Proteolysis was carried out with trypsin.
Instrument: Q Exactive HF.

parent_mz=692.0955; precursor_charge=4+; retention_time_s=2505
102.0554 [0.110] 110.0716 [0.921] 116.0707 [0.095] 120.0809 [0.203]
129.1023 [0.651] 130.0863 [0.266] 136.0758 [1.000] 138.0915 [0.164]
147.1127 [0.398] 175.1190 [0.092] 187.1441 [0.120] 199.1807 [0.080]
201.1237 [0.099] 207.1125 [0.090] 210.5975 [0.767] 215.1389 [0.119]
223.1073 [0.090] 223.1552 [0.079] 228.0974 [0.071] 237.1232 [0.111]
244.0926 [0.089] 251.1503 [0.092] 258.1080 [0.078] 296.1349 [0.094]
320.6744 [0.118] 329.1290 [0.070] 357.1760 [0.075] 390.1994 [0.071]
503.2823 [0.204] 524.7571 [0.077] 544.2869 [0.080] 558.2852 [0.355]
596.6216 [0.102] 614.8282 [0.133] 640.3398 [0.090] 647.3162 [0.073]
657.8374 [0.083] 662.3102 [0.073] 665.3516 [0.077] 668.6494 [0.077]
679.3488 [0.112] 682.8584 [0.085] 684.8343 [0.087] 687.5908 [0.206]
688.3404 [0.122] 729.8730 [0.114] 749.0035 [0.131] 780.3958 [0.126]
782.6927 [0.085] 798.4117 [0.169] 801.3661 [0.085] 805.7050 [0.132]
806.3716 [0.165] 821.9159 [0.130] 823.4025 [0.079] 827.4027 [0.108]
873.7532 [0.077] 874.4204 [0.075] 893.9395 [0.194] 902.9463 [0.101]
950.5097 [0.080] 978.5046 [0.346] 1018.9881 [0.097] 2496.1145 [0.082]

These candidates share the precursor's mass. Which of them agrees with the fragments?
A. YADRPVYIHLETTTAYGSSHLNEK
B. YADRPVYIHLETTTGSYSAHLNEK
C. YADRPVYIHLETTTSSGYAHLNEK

Choice B (YADRPVYIHLETTTGSYSAHLNEK). The counts of b and y ions that match are 13 for A, 16 for B and 14 for C.

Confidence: confident, 99%
Matched peaks: 136.0758 = immonium Y, 110.0716 = immonium H, 129.1023 = y(1)-H2O, 147.1127 = y(1), 558.2852 = b(9)++, 978.5046 = b(8), 130.0863 = y(1)-NH3, 687.5908 = parent-H2O++++, 503.2823 = y(4), 893.9395 = b(16)-H2O++, 798.4117 = y(7), 614.8282 = b(10)++, 821.9159 = b(14)-H2O++, 780.3958 = b(13)++, 320.6744 = y(5)++, 729.8730 = b(12)++, 679.3488 = b(11)++, 102.0554 = immonium E, 596.6216 = y(16)+++, 902.9463 = b(16)++, 1018.9881 = b(18)-H2O++, 296.1349 = internal-SAH, 251.1503 = internal-IH, 640.3398 = y(5), 207.1125 = a(2), 244.0926 = internal-NE, 950.5097 = a(8), 223.1552 = internal-IH-CO, 873.7532 = b(23)+++, 524.7571 = y(9)++, 357.1760 = internal-LNE, 390.1994 = y(3)